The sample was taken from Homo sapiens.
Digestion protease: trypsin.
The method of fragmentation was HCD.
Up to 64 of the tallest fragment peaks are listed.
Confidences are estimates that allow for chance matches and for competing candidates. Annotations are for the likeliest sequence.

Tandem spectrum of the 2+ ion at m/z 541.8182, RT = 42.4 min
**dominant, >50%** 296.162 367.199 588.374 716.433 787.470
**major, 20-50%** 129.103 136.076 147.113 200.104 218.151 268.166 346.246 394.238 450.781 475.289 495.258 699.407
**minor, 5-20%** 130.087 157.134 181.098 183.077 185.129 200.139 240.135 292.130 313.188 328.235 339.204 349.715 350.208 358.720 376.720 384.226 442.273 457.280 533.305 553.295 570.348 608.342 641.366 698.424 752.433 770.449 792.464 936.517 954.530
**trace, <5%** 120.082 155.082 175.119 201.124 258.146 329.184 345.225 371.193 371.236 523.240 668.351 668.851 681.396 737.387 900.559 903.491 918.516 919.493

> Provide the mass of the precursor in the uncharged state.
1081.622 Da, obtained as 2 × (m/z − 1.00728).

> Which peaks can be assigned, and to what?
147.11 [y1]; 218.15 [y2]; 346.25 [y3]; 475.29 [y4]; 588.37 [y5]; 716.43 [y6]; 358.72 [y6^2]; 787.47 [y7]; 394.24 [y7^2]; 900.56 [y8]; 450.78 [y8^2]; 183.08 [b2]; 296.16 [b3]; 367.20 [b4]; 495.26 [b5]; 608.34 [b6]; 737.39 [b7]; 936.52 [b9]; 129.10 [y1-H2O]; 130.09 [y1-NH3]; 200.14 [y2-H2O]; 201.12 [y2-NH3]; 328.24 [y3-H2O]; 457.28 [y4-H2O]; 698.42 [y6-H2O]; 699.41 [y6-NH3]; 349.72 [y6-H2O^2]; 350.21 [y6-NH3^2]; 770.45 [y7-NH3]; 918.52 [b9-H2O]; 919.49 [b9-NH3]; 155.08 [a2]; 268.17 [a3]; 339.20 [a4]; 533.31 [p-NH3^2]; 157.13 [int AL-CO]; 185.13 [int AL]; 200.10 [int AQ]; 240.14 [int EK-H2O]; 258.15 [int EK]; 313.19 [int LAQ]; 329.18 [int EKA]; 371.19 [int QLE]; 384.23 [int ALAQ]

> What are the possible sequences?
1) [-17.0265]-QALAQLEKAK [near certain, 99%]

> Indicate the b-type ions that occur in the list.
b2, b3, b4, b5, b6, b7 and b9.

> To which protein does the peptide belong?
Voltage-dependent L-type calcium channel subunit beta-1 (CACNB1, Q02641), residues 88 to 97.